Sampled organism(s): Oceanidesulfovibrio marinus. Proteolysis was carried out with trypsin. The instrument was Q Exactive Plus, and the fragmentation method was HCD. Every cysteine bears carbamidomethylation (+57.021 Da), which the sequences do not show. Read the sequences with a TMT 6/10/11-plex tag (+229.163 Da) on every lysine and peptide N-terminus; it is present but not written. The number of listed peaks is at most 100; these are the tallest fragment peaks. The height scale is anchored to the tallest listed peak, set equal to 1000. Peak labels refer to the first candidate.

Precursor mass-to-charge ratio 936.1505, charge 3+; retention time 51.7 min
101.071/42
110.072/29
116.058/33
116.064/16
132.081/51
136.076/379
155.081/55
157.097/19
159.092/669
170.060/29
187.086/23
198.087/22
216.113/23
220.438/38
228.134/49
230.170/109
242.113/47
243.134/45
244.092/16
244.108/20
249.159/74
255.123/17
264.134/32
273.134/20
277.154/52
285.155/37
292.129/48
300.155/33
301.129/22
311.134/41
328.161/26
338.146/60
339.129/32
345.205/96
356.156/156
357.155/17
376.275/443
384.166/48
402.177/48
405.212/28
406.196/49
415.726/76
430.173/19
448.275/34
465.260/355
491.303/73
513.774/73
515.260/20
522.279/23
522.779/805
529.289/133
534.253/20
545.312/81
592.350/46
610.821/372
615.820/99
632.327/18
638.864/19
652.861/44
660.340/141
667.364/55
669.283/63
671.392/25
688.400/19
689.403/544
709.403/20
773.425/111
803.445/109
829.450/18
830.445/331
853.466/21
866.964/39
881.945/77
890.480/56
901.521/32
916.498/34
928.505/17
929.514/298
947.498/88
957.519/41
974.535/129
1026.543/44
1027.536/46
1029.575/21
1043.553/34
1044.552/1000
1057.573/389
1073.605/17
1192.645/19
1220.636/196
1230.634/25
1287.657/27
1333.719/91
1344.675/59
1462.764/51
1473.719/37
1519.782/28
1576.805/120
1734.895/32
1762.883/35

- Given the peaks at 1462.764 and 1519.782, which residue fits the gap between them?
  The residue mass of glycine (G) is 57.021, which matches the gap of 57.018.

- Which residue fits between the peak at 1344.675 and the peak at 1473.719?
  The distance between the peaks is 129.044, which fits the residue mass of glutamate (E), 129.043.

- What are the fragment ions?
  376.275 (y1), 491.303 (y2), 592.350 (y3), 689.403 (y4), 345.205 (y4^2), 803.445 (y5), 890.480 (y6), 947.498 (y7), 1044.552 (y8), 522.779 (y8^2), 1230.634 (y9), 615.820 (y9^2), 1287.657 (y10), 1344.675 (y11), 1473.719 (y12), 545.312 (b3), 660.340 (b4), 773.425 (b5), 830.445 (b6), 929.514 (b7), 1057.573 (b8), 1220.636 (b9), 1333.719 (b10), 1462.764 (b11), 1519.782 (b12), 1576.805 (b13), 1762.883 (b14), 671.392 (y4-H2O), 1026.543 (y8-H2O), 513.774 (y8-H2O^2), 901.521 (a7), 1029.575 (a8), 1192.645 (a9), 1734.895 (a14), 155.081 (int(PG)), 157.097 (int(GV)), 216.113 (int(GW-CO)), 228.134 (int(VQ)), 242.113 (int(PGS)), 243.134 (int(IE)), 244.092 (int(EGG)), 244.108 (int(GW)), 249.159 (int(YI-CO)), 264.134 (int(QY-CO)), 277.154 (int(YI)), 285.155 (int(GVQ)), 292.129 (int(QY)), 300.155 (int(IEG)), 301.129 (int(GGW)), 356.156 (int(PGSN)), 405.212 (int(QYI)), 406.196 (int(YIE)), 430.173 (int(EGGW)), 534.253 (int(QYIE)), 101.071 (imm. Q), 136.076 (imm. Y), 159.092 (imm. W), 230.170 (intact tag)

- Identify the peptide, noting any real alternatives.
  SLDDLGVQYIEGGWPGSNPTDK
Assignment confidence: almost certain

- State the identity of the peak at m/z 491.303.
  What appears at m/z 491.303 is y2, namely the last 2 residues (DK), charge 1+.